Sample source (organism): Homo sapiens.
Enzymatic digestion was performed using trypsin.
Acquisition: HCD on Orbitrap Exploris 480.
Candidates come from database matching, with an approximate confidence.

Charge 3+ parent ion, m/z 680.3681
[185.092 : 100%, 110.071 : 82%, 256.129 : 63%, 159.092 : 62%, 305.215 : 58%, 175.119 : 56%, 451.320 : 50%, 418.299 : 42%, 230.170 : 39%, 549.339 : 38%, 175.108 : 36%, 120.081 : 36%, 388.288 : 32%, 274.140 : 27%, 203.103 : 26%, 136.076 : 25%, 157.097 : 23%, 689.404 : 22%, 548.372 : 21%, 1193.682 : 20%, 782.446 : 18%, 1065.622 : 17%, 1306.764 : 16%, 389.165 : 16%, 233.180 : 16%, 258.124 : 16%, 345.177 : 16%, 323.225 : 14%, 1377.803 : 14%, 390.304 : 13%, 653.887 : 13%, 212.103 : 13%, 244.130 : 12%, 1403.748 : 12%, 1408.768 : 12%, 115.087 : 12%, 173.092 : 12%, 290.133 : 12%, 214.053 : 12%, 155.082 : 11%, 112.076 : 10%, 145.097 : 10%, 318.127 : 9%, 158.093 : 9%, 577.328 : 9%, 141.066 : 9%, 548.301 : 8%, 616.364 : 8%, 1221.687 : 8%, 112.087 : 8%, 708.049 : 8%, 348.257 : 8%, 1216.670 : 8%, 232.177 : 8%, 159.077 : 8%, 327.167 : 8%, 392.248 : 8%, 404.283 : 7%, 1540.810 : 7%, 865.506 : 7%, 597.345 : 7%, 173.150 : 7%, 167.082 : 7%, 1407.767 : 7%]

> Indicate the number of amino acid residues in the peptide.
It has 15 residues.

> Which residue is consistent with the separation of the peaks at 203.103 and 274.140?
A gap of 71.037 fits alanine (A), residue mass 71.037.

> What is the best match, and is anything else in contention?
#1 TTAAMWALQTVEK[TMTpro]ER (confidence 0.99)

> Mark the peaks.
immonium R-NH3	112.087
TA-CO internal	145.097
TA-H2O internal	155.082
y1-NH3	158.093
immonium W	159.092
TA internal	173.092
a2	175.108
y1	175.119
b2-H2O	185.092
b2	203.103
TAA internal	244.130
b3-H2O	256.129
WA internal	258.124
b3	274.140
MW-CO internal	290.133
cleaved tag	305.215
MW internal	318.127
b4-H2O	327.167
b4	345.177
AMW internal	389.165
y7 2+	597.345
y8 2+	653.887
y9 2+	689.404
y10 2+	782.446
y4	865.506
y6	1065.622
y7	1193.682
y8	1306.764
y9	1377.803

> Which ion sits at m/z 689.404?
The peak at m/z 689.404 comes from y9 2+, that is, the last 9 residues (ALQTVEKER), charge 2+.